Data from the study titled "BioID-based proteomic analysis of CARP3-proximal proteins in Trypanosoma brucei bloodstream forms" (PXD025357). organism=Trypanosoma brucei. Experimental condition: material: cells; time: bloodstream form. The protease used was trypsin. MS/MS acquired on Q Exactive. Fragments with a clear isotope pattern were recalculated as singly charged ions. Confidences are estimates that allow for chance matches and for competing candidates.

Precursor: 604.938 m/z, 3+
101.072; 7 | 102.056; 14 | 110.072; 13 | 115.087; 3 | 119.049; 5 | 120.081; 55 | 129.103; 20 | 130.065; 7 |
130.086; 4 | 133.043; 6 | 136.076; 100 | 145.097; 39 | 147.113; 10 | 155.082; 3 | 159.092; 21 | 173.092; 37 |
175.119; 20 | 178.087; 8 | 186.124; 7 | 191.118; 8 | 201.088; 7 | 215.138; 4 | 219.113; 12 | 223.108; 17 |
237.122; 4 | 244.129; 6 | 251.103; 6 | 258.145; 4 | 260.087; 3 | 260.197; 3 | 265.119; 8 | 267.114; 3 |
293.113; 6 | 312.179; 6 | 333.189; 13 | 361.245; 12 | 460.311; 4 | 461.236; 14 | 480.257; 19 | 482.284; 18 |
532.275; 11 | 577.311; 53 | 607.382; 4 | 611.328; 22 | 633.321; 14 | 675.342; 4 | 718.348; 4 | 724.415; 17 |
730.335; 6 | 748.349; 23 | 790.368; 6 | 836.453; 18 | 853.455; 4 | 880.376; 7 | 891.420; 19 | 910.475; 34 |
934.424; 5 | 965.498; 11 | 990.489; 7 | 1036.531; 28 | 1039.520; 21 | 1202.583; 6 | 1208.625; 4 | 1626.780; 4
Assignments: y1 +R at 175.119; y2 +H at 312.179; y4 +GL at 482.284; y5 +E at 611.328; y6 +I at 724.415; y7 +E at 853.455; y8 +G at 910.475; y9 +E at 1039.520; y10 +Y at 1202.583; b2 +YS at 251.103; a2 at 223.108; internal SDG at 260.087; imm. E at 102.056; imm. H at 110.072; imm. Y at 136.076
Putative IDs:
  YSDGSTYEGEIEGLHR (near certain, 99%)
PTMs: none
Molecular formula: C77H113N21O30
Matched intensity: 34%
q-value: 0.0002
From protein: MORN repeat (Tb03.26J7.480, Q580L5)
Residues: 188-203
Measured neutral mass: 1811.792 Da
Order not shown by the fragments: Y1-S2, D3-T6, G13-L14